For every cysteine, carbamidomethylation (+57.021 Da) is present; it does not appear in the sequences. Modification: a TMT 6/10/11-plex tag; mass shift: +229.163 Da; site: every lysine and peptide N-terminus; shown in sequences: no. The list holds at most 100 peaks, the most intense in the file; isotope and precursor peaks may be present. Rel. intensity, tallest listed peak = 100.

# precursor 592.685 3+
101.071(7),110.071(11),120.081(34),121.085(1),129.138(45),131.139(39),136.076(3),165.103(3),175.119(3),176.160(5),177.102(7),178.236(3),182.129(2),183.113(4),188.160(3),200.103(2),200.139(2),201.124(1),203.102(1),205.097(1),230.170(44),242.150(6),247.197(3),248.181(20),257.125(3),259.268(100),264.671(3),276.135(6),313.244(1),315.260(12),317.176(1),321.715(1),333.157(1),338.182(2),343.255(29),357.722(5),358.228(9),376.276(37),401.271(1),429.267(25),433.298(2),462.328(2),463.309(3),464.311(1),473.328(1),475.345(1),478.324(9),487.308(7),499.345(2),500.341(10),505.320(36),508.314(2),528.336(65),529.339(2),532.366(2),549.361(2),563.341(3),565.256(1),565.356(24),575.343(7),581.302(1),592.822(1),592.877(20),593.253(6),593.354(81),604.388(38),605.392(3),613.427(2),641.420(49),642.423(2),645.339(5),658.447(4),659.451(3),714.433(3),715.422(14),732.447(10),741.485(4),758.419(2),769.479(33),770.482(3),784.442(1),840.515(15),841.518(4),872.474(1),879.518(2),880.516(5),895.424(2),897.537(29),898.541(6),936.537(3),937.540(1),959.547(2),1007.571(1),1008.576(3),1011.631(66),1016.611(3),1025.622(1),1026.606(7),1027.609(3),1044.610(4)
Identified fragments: 101.071 = imm(Q), 120.081 = imm(F), 121.085 = imm(F) iso1, 129.138 = reporter, 131.139 = reporter, 177.102 = internal GF-CO, 200.103 = internal QA, 205.097 = internal GF, 230.170 = whole tag, 242.150 = internal LQ, 257.125 = internal QAG, 276.135 = internal FQ, 333.157 = internal GFQ, 357.722 = y(4)-H2O++, 358.228 = b(1), 376.276 = y(1), 401.271 = a(2), 429.267 = b(2), 487.308 = y(2)-H2O, 500.341 = a(3), 505.320 = y(2), 528.336 = b(3), 529.339 = b(3) iso1, 604.388 = y(3), 605.392 = y(3) iso1, 613.427 = a(4), 641.420 = b(4), 642.423 = b(4) iso1, 714.433 = y(4)-H2O, 715.422 = y(4)-NH3, 732.447 = y(4), 741.485 = a(5), 769.479 = b(5), 770.482 = b(5) iso1, 840.515 = b(6), 841.518 = b(6) iso1, 879.518 = y(5), 880.516 = b(7)-NH3, 897.537 = b(7), 898.541 = b(7) iso1, 936.537 = y(6), 937.540 = y(6) iso1, 1007.571 = y(7), 1016.611 = a(8), 1044.610 = b(8)
Possible identities:
1) QAVLQAGFQVEK	0.99
Mods: only the fixed ones | Calculated monoisotopic mass: 1775.0347 Da | From protein: RNA 2',3'-cyclic phosphodiesterase (ytlP, O34570) | Position in protein: 113-124 | Protein's organism: Bacillus subtilis | Residues whose order the peaks leave open: none

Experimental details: The specimen is from Bacillus subtilis PY79. Experimental condition: strain: PY79; material: mature spores; extract: high pH reversed-phase peptide fraction; fraction: 6. Digestion enzyme: trypsin. Spectra from Orbitrap Fusion.